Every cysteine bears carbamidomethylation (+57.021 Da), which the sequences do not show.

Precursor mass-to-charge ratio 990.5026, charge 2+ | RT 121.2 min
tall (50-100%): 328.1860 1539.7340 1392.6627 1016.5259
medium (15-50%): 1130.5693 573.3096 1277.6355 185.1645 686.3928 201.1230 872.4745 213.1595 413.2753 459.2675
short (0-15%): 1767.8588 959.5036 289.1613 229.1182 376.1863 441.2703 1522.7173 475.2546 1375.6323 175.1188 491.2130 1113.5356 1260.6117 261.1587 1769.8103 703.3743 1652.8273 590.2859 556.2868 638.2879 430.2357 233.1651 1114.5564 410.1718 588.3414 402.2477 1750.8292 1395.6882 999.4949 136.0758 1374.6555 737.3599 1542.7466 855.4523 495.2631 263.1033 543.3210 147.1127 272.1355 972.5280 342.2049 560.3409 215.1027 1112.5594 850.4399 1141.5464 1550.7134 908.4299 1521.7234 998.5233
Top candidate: IVDIFDFNGSWINGLNR
Confidence in the match: 99%
Molecular formula: C91H134N24O26 | Precursor mass error: +0.3 ppm | Share of listed intensity explained: 93% | Bonds covered: 15 of 16 | Taxon: Bacillus atrophaeus | Order not fixed by the main ion series: I1-V2
Interpreted peaks:
y1	175.1188
y2	289.1613
y3	402.2477
y4	459.2675
y5	573.3096
y6	686.3928
y7	872.4745
y8	959.5036
y9	1016.5259
y10	1130.5693
y11	1277.6355
y12	1392.6627
y13	1539.7340
y14	1652.8273
y15	1767.8588
b2	213.1595
b3	328.1860
b4	441.2703
b5	588.3414
b7	850.4399
b13	1521.7234
y2-NH3	272.1355
y5-NH3	556.2868
y7-NH3	855.4523
y9-H2O	998.5233
y9-NH3	999.4949
y10-H2O	1112.5594
y10-NH3	1113.5356
y11-NH3	1260.6117
y12-H2O	1374.6555
y12-NH3	1375.6323
y13-NH3	1522.7173
y15-NH3	1750.8292
a2	185.1645
a4	413.2753
a5	560.3409
int(DI-CO)	201.1230
int(VD)	215.1027
int(DI)	229.1182
int(IF-CO)	233.1651
int(IF)	261.1587
int(FD)	263.1033
int(DIF)	376.1863
int(FDF)	410.1718
int(VDIF)	475.2546
int(DIFD)	491.2130

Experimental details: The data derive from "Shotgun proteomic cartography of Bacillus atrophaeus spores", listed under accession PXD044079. The sample analysed here came from Bacillus atrophaeus ATCC 9372. The sample: strain: ATCC 9372; material: spores; extract: SDS-PAGE single band, trypsin digest. Cleaved with trypsin. Measured on Q Exactive HF.